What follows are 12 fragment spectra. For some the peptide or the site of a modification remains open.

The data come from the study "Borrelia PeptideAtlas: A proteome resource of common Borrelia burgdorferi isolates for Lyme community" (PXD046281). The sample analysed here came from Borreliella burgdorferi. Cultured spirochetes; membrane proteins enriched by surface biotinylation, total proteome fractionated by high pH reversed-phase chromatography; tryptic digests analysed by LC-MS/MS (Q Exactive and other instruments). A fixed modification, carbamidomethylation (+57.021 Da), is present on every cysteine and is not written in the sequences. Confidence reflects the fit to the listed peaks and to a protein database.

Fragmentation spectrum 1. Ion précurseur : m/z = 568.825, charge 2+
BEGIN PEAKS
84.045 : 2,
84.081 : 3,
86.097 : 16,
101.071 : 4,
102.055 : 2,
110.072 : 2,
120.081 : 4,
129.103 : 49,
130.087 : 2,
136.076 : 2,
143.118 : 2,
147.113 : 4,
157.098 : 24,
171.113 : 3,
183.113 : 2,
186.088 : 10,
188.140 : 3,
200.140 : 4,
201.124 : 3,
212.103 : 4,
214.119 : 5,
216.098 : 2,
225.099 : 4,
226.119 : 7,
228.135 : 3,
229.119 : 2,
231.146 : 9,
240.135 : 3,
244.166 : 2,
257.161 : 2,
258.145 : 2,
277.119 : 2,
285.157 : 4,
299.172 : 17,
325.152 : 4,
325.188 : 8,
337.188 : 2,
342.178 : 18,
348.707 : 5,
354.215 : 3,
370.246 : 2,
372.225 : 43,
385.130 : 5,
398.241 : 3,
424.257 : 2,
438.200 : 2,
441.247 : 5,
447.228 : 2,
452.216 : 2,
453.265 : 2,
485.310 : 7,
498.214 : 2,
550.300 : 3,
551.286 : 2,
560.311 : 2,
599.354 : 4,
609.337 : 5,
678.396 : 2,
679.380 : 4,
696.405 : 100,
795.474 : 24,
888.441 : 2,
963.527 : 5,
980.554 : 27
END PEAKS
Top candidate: (ac)-IGQVPNLPQK as its M+1 isotope
Conf.: 80%
Runners-up: (ac)-IGQ(deam)VPNLPQK - 10%
Assigned peaks for the first candidate: 696.405 y6; 129.103 y1-H2O; 372.225 y3; 980.554 y9; 795.474 y7; 86.097 L/I immonium; 186.088 internal GQ; 325.188 internal QVP; 226.119 internal PQ; 485.310 y4; 963.527 y9-NH3; 348.707 y6 2+; 212.103 internal PN; 147.113 y1; 285.157 internal GQV; 679.380 y6-NH3; 101.071 Q immonium; 200.140 internal QV-CO; 599.354 y5; 550.300 internal PNLPQ; 84.081 K-NH3 immonium; 354.215 y3-H2O; 398.241 y7 2+; 228.135 internal QV; 84.045 Q-NH3 immonium; 424.257 internal VPNL; 257.161 y2-H2O; 258.145 y2-NH3; 130.087 y1-NH3

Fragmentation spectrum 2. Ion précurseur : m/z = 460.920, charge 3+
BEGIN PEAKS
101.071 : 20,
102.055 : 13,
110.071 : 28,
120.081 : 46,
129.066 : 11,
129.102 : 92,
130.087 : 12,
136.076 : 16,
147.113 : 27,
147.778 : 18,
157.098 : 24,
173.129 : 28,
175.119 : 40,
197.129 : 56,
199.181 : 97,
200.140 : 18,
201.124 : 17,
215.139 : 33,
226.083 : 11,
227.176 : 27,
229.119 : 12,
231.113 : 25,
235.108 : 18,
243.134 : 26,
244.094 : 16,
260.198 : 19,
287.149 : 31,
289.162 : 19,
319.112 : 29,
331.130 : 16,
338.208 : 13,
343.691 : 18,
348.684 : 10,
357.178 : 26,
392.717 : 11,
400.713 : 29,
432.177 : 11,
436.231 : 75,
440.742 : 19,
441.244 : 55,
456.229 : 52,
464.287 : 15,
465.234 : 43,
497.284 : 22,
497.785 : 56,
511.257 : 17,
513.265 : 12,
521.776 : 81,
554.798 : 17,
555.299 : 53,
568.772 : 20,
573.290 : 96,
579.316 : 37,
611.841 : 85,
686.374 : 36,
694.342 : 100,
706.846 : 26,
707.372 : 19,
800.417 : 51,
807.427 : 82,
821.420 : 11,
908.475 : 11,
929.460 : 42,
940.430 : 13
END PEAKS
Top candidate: (pyro)-EIILENLHFNR as its M+1 isotope
Conf.: 99%
Elemental formula: C63H98N18O17
Monoisotopic mass: 1378.7357 Da
Order not shown by the fragments: E1-I3
Assigned peaks: 573.290 y4; 521.776 y8 2+; 436.231 y3; 197.129 a2; 456.229 y7-H2O 2+; 800.417 y6; 120.081 F immonium; 465.234 y7 2+; 929.460 y7; 175.119 y1; 686.374 y5; 287.149 y4 2+; 400.713 y6 2+; 110.071 H immonium; 357.178 internal LEN; 289.162 y2; 343.691 y5 2+; 102.055 E immonium; 338.208 b3; 513.265 y8-NH3 2+

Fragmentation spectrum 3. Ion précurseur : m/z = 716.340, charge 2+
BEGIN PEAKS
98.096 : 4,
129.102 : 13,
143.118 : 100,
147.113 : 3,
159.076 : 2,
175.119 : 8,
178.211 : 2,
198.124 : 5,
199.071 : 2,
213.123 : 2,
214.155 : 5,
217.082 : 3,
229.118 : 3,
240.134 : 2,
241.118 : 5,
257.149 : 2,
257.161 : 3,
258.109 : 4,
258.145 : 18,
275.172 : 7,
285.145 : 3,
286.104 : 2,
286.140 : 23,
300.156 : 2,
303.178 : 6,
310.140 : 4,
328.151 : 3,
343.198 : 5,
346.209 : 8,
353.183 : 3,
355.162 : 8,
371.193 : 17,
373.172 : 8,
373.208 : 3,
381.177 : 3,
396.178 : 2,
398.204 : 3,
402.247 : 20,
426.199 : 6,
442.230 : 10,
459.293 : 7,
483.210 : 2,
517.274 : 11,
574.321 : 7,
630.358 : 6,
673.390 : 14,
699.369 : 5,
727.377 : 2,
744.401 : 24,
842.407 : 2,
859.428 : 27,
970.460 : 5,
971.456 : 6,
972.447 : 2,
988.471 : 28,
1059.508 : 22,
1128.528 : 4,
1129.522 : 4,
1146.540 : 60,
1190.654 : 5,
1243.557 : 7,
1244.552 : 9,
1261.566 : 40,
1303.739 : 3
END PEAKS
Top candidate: no peptide assigned

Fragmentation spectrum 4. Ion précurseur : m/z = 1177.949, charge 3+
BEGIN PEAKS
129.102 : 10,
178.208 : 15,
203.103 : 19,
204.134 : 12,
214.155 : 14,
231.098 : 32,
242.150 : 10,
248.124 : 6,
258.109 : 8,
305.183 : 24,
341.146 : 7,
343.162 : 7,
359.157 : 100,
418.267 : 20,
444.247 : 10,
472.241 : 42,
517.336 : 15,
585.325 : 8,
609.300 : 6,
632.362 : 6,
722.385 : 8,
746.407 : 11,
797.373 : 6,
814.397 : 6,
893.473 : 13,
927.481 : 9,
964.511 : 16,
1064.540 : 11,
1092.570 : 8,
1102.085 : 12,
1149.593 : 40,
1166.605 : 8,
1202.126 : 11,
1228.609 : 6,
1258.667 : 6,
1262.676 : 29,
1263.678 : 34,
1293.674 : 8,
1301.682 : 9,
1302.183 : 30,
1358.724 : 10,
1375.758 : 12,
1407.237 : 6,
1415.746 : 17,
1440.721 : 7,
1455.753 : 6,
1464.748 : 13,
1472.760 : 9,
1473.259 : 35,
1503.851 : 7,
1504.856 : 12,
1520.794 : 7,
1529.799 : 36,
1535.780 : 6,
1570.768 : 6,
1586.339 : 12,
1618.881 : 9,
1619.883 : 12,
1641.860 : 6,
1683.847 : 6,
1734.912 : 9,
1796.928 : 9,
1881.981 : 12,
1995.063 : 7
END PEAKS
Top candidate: not identified

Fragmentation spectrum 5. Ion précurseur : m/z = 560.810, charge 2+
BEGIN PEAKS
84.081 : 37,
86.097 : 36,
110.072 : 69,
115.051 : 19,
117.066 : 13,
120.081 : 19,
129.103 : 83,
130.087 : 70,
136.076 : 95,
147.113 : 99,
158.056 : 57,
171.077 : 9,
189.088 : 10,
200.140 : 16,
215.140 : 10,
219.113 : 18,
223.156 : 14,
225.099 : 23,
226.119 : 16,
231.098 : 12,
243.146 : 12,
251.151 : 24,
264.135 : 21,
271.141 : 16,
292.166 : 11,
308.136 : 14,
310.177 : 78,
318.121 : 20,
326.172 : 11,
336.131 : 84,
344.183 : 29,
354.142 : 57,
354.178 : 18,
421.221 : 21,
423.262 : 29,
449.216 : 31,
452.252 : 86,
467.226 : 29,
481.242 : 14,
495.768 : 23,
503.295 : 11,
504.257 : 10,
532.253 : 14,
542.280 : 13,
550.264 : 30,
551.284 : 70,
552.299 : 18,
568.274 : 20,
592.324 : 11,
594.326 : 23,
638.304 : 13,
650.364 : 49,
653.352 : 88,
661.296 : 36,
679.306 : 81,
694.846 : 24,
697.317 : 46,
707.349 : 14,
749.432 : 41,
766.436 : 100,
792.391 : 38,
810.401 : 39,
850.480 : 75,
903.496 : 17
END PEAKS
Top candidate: (ac)-NITVFNNKK as its M+1 isotope
Conf.: 85%
Runners-up: other - 15%
Elemental formula: C50H82N14O15
Monoisotopic mass: 1118.6084 Da
Order not shown by the fragments: N1-I2, N6-K8
Assigned peaks: 147.113 y1; 452.252 b4-H2O; 129.103 y1-H2O; 850.480 y7; 130.087 y1-NH3; 650.364 y5; 749.432 y6; 84.081 K-NH3 immonium; 86.097 L/I immonium; 120.081 F immonium; 503.295 y4; 504.257 internal FNNK

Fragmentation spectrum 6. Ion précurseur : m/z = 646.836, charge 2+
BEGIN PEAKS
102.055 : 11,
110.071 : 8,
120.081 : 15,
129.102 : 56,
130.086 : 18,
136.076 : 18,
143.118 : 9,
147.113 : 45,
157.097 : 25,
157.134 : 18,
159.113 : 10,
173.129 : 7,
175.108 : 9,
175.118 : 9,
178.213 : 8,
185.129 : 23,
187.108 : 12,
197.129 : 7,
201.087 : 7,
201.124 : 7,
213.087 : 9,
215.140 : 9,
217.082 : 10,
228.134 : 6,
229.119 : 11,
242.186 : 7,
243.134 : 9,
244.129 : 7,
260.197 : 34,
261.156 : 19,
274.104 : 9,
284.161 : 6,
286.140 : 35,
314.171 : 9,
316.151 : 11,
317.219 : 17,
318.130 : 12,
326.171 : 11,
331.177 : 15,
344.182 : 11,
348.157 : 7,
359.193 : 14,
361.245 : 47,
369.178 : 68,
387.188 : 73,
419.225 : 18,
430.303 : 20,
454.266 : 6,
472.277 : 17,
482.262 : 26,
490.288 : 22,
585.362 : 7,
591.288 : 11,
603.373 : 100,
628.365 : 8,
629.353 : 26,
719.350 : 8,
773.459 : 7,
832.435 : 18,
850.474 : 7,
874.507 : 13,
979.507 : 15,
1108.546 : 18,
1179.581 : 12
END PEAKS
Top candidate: IAEFIQNQW(ox)K
Conf.: 99%
Elemental formula: C60H89N15O17
Monoisotopic mass: 1291.6561 Da
Order not shown by the fragments: N7-W9
Assigned peaks: 129.102 y1-H2O; 147.113 y1; 185.129 b2; 1108.546 y8; 157.134 a2; 832.435 y6; 130.086 y1-NH3; 331.177 y2-H2O; 979.507 y7; 120.081 F immonium; 1179.581 y9; 591.288 y4; 102.055 E immonium; 314.171 b3; 719.350 y5

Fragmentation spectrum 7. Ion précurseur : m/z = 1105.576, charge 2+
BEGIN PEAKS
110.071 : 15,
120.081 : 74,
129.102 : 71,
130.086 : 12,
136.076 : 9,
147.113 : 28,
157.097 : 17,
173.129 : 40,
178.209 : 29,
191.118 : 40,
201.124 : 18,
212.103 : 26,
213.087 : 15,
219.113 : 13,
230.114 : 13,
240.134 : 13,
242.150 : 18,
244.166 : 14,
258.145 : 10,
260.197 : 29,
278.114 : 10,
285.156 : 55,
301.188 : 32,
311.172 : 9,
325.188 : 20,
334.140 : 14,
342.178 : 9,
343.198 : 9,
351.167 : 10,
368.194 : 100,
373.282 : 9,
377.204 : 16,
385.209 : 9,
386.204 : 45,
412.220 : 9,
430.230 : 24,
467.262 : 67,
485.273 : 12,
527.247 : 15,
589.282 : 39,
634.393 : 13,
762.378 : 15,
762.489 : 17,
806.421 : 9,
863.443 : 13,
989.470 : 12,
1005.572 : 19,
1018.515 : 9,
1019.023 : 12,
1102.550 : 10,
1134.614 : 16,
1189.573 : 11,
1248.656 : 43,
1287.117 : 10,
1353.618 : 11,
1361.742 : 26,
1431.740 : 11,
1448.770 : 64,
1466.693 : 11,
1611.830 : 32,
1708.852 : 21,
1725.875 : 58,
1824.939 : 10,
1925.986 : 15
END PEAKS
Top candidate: (ac)-IQ(deam)TVNYSLNENEKNFILK
Conf.: 99%
Elemental formula: C99H156N24O33
Monoisotopic mass: 2209.1267 Da
Order not shown by the fragments: I1-Q2, N11-E12, N14-F15
Assigned peaks: 120.081 F immonium; 129.102 y1-H2O; 1448.770 y12; 1725.875 y14; 1248.656 y10; 173.129 internal TV-CO; 1611.830 y13; 260.197 y2; 147.113 y1; 1361.742 y11; 1708.852 y14-NH3; 1005.572 y8; 201.124 internal TV; 762.489 y6; 1134.614 y9; 762.378 b6; 1925.986 y16; 240.134 internal EK-H2O; 634.393 y5; 863.443 y14 2+; 1019.023 y17-H2O 2+; 130.086 y1-NH3; 1431.740 y12-NH3; 258.145 internal EK; 278.114 internal NY; 1824.939 y15; 373.282 y3; 136.076 Y immonium; 806.421 y13 2+

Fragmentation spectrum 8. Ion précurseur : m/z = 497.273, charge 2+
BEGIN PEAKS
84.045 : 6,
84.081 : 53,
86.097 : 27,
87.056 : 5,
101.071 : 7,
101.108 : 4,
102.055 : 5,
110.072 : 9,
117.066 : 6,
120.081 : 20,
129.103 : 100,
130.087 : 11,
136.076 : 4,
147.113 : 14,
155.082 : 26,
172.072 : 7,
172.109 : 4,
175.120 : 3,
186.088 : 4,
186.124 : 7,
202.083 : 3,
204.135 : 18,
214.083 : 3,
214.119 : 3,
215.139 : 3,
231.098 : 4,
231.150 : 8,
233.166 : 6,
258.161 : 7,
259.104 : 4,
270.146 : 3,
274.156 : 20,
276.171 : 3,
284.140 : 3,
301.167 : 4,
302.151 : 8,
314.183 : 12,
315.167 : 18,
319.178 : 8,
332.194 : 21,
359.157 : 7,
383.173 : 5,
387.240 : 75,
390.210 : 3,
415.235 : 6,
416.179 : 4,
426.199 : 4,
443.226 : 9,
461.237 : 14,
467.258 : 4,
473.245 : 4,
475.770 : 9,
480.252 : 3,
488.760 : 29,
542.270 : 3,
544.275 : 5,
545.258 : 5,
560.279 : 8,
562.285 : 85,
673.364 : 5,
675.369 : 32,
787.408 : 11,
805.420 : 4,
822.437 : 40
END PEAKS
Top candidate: unknown

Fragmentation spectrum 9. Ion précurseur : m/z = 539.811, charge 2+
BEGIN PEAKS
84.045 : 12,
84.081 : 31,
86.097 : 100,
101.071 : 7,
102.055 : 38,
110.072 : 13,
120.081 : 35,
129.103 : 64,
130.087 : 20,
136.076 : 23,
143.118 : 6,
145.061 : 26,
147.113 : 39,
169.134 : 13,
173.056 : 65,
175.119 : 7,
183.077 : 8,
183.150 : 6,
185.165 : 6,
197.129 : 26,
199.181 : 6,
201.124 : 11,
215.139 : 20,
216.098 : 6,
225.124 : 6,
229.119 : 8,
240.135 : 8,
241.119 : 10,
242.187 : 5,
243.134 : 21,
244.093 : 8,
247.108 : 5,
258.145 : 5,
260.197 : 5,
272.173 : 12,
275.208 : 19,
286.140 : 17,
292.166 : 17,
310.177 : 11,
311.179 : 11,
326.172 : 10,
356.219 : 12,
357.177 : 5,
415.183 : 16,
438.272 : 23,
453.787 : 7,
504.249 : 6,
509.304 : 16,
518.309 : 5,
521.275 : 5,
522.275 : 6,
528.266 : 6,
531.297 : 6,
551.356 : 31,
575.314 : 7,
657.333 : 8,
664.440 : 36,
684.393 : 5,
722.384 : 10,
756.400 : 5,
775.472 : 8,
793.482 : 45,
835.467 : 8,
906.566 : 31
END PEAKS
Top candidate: (ac)-ELEILYKK as its M+1 isotope
Conf.: 90%
Elemental formula: C51H84N10O15
Monoisotopic mass: 1076.6118 Da
Order not shown by the fragments: none
Assigned peaks: 86.097 L/I immonium; 129.103 y1-H2O; 793.482 y6; 147.113 y1; 102.055 E immonium; 664.440 y5; 906.566 y7; 84.081 K-NH3 immonium; 551.356 y4; 438.272 y3; 136.076 Y immonium; 130.087 y1-NH3; 275.208 y2; 84.045 E-H2O immonium; 356.219 internal LEI; 775.472 y6-H2O; 453.787 y7 2+

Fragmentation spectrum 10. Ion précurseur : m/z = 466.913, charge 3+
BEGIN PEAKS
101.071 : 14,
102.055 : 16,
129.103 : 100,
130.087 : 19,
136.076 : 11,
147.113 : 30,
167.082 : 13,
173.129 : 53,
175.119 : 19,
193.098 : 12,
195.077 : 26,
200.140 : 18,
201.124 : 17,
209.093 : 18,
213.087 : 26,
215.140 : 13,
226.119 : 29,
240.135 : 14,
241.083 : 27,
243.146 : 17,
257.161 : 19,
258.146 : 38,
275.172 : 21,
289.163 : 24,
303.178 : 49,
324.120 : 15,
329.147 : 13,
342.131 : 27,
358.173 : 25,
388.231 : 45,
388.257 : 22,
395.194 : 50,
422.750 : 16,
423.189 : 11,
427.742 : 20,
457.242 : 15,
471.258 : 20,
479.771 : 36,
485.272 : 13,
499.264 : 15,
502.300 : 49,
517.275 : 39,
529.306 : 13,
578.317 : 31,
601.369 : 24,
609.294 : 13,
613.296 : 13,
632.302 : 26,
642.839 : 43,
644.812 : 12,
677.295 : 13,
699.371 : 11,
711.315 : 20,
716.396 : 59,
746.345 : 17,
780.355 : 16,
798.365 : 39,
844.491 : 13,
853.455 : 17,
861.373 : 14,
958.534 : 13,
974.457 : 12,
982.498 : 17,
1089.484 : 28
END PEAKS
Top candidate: (pyro)-EETVNKDVNLQK
Conf.: 99%
Elemental formula: C59H99N17O22
Monoisotopic mass: 1397.7151 Da
Order not shown by the fragments: E1-E2
Assigned peaks: 129.103 y1-H2O; 716.396 y6; 502.300 y4; 798.365 b7; 258.146 y2-NH3; 479.771 y8 2+; 147.113 y1; 342.131 b3; 241.083 b2; 213.087 a2; 358.173 internal NKD; 601.369 y5; 388.257 y3; 275.172 y2; 471.258 y8-NH3 2+; 130.087 y1-NH3; 257.161 y2-H2O; 102.055 E immonium; 422.750 y7 2+; 780.355 b7-H2O; 324.120 b3-H2O; 457.242 internal VNKD; 101.071 Q immonium; 529.306 y9 2+; 329.147 internal DVN; 844.491 y7; 958.534 y8; 485.272 y4-NH3; 423.189 b4-H2O; 699.371 y6-NH3

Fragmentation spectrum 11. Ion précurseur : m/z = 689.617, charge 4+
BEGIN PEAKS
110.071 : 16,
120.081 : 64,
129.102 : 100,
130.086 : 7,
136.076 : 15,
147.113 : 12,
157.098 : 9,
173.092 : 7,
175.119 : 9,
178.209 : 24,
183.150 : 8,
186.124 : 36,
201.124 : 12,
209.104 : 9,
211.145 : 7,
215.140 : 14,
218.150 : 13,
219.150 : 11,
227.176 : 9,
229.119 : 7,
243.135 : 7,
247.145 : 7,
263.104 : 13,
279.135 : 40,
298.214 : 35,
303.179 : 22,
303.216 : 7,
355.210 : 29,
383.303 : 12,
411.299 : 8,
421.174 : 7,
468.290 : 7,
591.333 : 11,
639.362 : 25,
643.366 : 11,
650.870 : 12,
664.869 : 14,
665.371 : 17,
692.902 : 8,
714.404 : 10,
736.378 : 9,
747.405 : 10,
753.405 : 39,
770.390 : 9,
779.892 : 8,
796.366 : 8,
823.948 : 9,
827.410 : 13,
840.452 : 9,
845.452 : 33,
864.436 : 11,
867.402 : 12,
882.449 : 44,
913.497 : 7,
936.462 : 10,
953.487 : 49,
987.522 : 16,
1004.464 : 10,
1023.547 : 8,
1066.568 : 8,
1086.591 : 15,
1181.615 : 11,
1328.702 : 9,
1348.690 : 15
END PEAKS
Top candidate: not identified

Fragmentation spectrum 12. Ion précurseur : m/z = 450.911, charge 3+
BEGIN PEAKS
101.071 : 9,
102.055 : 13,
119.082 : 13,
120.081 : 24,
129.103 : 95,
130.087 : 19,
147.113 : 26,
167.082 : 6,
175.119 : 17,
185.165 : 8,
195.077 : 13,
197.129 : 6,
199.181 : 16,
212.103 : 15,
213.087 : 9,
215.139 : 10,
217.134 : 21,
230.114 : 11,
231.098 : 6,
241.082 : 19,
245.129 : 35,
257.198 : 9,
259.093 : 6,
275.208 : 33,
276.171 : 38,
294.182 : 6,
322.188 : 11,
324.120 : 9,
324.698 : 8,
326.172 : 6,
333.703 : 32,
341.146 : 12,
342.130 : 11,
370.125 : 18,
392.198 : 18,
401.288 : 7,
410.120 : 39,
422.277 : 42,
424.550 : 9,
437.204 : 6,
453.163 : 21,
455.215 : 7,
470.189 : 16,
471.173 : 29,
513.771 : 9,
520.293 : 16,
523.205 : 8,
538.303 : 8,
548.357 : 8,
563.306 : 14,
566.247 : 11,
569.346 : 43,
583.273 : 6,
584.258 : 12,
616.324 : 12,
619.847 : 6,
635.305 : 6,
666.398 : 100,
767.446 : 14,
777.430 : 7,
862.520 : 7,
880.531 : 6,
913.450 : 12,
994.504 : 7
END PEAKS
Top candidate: (pyro)-EEEINGKFFKK
Conf.: 90%
Elemental formula: C63H95N15O18
Monoisotopic mass: 1349.6980 Da
Order not shown by the fragments: E1-E2, I4-K7
Assigned peaks: 129.103 y1-H2O; 569.346 y4; 422.277 y3; 275.208 y2; 147.113 y1; 120.081 F immonium; 241.082 b2; 130.087 y1-NH3; 370.125 b3; 102.055 E immonium; 342.130 a3; 257.198 y2-H2O; 213.087 a2